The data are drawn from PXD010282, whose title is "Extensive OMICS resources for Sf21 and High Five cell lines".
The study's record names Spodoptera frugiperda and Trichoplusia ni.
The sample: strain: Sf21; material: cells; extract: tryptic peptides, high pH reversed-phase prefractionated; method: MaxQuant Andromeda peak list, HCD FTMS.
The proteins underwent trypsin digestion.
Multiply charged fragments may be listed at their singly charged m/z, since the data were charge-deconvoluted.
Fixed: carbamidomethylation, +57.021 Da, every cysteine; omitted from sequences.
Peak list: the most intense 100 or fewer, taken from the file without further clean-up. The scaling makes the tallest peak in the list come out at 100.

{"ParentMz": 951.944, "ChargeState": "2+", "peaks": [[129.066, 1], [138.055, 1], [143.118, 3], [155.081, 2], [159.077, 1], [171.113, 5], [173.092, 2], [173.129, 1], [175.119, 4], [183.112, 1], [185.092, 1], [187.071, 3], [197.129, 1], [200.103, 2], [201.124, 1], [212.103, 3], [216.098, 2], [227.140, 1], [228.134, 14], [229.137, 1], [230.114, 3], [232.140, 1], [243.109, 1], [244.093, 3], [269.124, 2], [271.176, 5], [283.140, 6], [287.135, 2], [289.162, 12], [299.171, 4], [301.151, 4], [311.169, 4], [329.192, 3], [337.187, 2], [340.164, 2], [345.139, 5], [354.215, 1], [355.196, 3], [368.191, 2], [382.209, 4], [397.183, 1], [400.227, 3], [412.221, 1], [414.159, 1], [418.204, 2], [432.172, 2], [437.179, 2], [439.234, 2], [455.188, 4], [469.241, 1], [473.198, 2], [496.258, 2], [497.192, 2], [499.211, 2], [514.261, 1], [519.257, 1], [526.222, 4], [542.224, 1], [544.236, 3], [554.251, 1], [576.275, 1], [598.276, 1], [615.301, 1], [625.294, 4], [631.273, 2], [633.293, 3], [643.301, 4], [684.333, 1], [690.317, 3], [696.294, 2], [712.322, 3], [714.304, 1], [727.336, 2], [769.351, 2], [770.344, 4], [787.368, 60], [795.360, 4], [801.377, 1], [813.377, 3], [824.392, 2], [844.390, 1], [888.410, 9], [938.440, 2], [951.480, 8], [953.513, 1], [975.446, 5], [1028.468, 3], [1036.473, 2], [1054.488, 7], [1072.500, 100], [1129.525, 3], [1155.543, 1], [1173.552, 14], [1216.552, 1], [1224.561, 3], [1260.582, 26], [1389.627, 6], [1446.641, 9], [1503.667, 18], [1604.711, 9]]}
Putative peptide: VAGATGGESTPSTPGGGTEGGR (prob. 99%)
Formula: C75H123N25O33 | Calculated mass: 1901.8715 Da | Share of listed intensity explained: 79% | Bond coverage: 20 of 21 | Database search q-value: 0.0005 | Measured neutral mass: 1901.873 Da
Annotated peaks:
129.066: int. AG
143.118: a2+
155.081: int. PG
159.077: int. TG
171.113: b2+
173.092: int. AT
175.119: y1+
185.092: int. PS
187.071: int. GE
200.103: int. AGA
212.103: int. PGG
216.098: int. TGG
228.134: b3+
229.137: b3+ isotope
230.114: int. GAT
232.140: y2+
244.093: int. GGE
269.124: int. PGGG
271.176: a4+
287.135: int. GATG
289.162: y3+
299.171: b4+
301.151: int. AGAT
345.139: int. TGGE
382.209: b5-H2O+
418.204: y4+
439.234: b6-H2O+
499.211: int. PGGGTE
514.261: b7+
519.257: y5+
576.275: y6+
625.294: b8-H2O+
633.293: y7+
643.301: b8+
690.317: y8+
712.322: b9-H2O+
769.351: y9-H2O+
770.344: y9-NH3+
787.368: y9+
813.377: b10-H2O+
888.410: y10+
975.446: y11+
1054.488: y12-H2O+
1072.500: y12+
1155.543: y13-H2O+
1173.552: y13+
1260.582: y14+
1389.627: y15+
1446.641: y16+
1503.667: y17+
1604.711: y18+